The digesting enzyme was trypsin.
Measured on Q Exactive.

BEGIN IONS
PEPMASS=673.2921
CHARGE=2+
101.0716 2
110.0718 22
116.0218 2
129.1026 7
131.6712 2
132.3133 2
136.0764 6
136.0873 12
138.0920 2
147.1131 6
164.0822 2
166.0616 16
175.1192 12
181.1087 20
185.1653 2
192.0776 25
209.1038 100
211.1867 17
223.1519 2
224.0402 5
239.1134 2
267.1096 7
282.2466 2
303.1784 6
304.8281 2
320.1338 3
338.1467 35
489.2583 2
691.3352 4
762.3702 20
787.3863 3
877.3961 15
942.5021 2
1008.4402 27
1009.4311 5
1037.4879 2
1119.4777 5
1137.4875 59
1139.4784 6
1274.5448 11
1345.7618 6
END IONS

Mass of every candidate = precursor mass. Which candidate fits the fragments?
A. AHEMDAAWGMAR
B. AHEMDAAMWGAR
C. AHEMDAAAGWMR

AHEMDAAMWGAR, labeled B. Matches among the b and y ions: 9 for A, 11 for B and 9 for C.

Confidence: very high
Interpreted peaks: b2 = 209.10, y10 = 1137.49, b3 = 338.15, y9 = 1008.44, immonium H = 110.07, a2 = 181.11, y7 = 762.37, y8 = 877.40, y1 = 175.12, y11 = 1274.54, internal-HE = 267.11, y3 = 303.18, y10-H2O = 1119.48, y6 = 691.34, b3-H2O = 320.13, y4 = 489.26, internal-HE-CO = 239.11